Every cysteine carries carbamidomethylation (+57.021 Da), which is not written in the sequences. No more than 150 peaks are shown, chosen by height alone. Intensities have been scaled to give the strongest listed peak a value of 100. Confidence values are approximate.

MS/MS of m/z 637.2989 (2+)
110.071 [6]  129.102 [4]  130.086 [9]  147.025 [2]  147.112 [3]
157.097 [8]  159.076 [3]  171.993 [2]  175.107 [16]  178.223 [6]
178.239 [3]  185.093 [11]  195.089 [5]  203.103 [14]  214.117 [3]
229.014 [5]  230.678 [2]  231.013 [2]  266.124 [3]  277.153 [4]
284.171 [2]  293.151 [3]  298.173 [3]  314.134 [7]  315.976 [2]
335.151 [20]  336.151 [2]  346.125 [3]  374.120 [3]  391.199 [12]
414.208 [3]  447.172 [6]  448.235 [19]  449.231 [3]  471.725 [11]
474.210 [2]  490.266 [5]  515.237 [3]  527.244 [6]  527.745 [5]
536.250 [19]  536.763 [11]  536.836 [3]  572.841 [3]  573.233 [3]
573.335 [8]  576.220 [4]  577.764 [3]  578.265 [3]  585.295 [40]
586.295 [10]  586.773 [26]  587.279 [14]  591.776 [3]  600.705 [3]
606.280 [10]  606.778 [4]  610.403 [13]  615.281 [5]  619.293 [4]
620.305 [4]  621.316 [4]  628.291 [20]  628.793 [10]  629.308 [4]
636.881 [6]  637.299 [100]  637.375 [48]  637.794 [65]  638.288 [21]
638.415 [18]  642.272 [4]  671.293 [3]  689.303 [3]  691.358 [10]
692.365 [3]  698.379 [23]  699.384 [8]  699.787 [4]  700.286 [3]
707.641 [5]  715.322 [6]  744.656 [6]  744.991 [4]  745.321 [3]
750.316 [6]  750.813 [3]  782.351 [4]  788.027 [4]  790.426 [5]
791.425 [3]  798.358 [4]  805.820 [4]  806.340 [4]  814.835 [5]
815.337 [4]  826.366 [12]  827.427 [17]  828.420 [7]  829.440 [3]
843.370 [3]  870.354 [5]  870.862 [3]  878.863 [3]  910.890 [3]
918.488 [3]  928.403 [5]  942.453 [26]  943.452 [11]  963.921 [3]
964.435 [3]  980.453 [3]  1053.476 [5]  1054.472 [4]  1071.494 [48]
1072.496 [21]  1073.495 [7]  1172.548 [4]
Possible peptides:
1. TTEDELHICR: confident
Modified residues: only the fixed ones
Error: +5.0 ppm
Backbone bonds with an ion: 8 of 9
Source protein: Low-density lipoprotein receptor (Ldlr, P35951)
Location: 833-842
Taxon: Mus musculus
Order taken from the database: C9-R10
Assigned peaks:
335.151: y2
448.235: y3
585.295: y4
698.379: y5
827.427: y6
942.453: y7
471.725: y7++
1071.494: y8
536.250: y8++
1172.548: y9
586.773: y9++
203.103: b2
447.172: b4
576.220: b5
689.303: b6
826.366: b7
1053.476: y8-H2O
527.244: y8-H2O++
577.764: y9-H2O++
185.093: b2-H2O
314.134: b3-H2O
671.293: b6-H2O
175.107: a2
628.291: precursor-H2O++
637.299: precursor++
346.125: int TED
374.120: int EDE
110.071: Imm-H
336.151: y2 M+1
527.745: y8-H2O++ M+1
578.265: y9-H2O++ M+1
586.295: y4 M+1
587.279: y9++ M+1
628.793: precursor-H2O++ M+1
699.384: y5 M+1
943.452: y7 M+1
1054.472: y8-H2O M+1
1072.496: y8 M+1
1073.495: y8 M+2

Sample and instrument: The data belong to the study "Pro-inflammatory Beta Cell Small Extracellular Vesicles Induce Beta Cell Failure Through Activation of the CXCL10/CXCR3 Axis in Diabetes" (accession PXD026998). Sample species: Mus musculus. Protease: trypsin. The measurements used Orbitrap Fusion Lumos as the mass spectrometer and HCD for fragmentation.